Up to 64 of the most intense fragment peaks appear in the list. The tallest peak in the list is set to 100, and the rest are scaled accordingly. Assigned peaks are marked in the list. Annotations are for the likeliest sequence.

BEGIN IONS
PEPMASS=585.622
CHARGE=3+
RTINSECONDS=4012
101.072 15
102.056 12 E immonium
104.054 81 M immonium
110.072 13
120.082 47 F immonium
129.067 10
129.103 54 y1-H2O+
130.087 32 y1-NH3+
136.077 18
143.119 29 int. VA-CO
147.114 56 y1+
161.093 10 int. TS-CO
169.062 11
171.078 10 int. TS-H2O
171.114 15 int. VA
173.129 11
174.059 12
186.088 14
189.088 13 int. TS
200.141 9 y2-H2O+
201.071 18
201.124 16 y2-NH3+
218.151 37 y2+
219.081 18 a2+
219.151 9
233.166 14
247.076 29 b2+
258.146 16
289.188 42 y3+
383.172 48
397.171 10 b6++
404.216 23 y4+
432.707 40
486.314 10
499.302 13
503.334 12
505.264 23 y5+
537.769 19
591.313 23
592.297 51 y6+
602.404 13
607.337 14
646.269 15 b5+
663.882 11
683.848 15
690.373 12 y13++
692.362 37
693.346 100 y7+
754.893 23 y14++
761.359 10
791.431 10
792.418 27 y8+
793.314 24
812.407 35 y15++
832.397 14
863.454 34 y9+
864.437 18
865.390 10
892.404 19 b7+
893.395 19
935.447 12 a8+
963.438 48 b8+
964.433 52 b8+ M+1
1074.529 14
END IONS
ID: MDENRFVAVTSTN(deam)AAK (secure)
Elemental formula: C73H119N21O27S | Monoisotopic mass: 1753.8305 Da | Matched intensity: 65% | From protein: Dihydropyrimidinase (DPYS, Q14117) | Protein's organism: Homo sapiens | Observed mass: 1753.844 Da | Residues whose order the peaks leave open: N4-R5

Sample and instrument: The origin of the sample is Homo sapiens. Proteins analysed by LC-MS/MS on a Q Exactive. Sample conditions: method: Q Exactive, LC-MS/MS. Enzyme used for proteolysis: trypsin. The experiment used HCD for fragmentation.